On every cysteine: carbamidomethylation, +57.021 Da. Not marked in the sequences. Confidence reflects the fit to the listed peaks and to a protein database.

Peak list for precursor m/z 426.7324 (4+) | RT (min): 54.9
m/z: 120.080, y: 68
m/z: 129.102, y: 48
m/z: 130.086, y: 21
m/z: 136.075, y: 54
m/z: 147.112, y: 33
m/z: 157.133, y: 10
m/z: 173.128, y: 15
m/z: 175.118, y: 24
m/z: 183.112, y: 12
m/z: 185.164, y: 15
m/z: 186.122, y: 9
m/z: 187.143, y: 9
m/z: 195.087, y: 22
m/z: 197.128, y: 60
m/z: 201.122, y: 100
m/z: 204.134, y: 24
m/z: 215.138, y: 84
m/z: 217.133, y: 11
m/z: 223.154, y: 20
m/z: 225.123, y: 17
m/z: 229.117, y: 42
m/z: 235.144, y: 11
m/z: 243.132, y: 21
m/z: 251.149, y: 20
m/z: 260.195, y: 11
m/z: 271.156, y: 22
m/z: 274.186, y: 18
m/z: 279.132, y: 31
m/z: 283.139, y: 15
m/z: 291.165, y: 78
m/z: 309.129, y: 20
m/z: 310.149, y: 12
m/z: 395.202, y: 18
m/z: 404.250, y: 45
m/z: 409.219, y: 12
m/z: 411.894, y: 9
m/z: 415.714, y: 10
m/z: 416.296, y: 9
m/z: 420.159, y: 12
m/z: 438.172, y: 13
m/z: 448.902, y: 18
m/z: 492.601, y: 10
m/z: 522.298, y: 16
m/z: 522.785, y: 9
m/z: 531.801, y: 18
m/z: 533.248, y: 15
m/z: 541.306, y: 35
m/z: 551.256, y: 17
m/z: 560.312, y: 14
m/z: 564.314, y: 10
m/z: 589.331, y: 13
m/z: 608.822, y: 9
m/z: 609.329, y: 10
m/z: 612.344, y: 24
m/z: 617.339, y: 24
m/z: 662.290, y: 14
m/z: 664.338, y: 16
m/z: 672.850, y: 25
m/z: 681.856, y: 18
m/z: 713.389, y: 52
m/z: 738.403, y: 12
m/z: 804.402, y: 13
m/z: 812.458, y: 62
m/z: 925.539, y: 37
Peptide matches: {"VELENGHIVTAHISGK": "99%"}
Formula: C74H122N22O24; Calculated mass: 1702.9002 Da; Precursor mass error: +0.2 ppm; Intensity explained: 66%; Backbone bonds with an ion: 14 of 15; Residues whose order the peaks leave open: V1-E2
Labelled peaks: {"147.112": "y1 +K", "204.134": "y2 +G", "291.165": "y3 +S", "404.250": "y4 +I", "541.306": "y5 +H", "271.156": "y5++", "612.344": "y6 +A", "713.389": "y7 +T", "812.458": "y8 +V", "925.539": "y9 +I", "531.801": "y10++ +H", "560.312": "y11++ +G", "617.339": "y12++ +N", "411.894": "y12+++", "681.856": "y13++ +E", "738.403": "y14++ +L", "492.601": "y14+++", "229.117": "b2 +VE", "129.102": "y1-H2O", "130.086": "y1-NH3", "186.122": "y2-H2O", "608.822": "y12-NH3++", "672.850": "y13-H2O++", "201.122": "a2", "195.087": "int GH", "215.138": "int EL-CO", "223.154": "int HI-CO", "225.123": "int EL-H2O", "243.132": "int EL", "251.149": "int HI", "309.129": "int NGH", "310.149": "int TAH", "395.202": "int HISG", "409.219": "int VTAH", "438.172": "int ENGH", "609.329": "y12-NH3++ 13C"}

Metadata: Recorded for this sample: organism: bacterioplankton community (unclassified bacteria); material: seawater, 0.2-3 µm filter fraction (free-living bacteria); setting: coastal North Sea, 1 m depth, spring phytoplankton bloom; time: sampling day 7; time of day: 9 pm (late); fraction: gel slice 19. Enzyme used for proteolysis: trypsin. Measured on Q Exactive (HCD).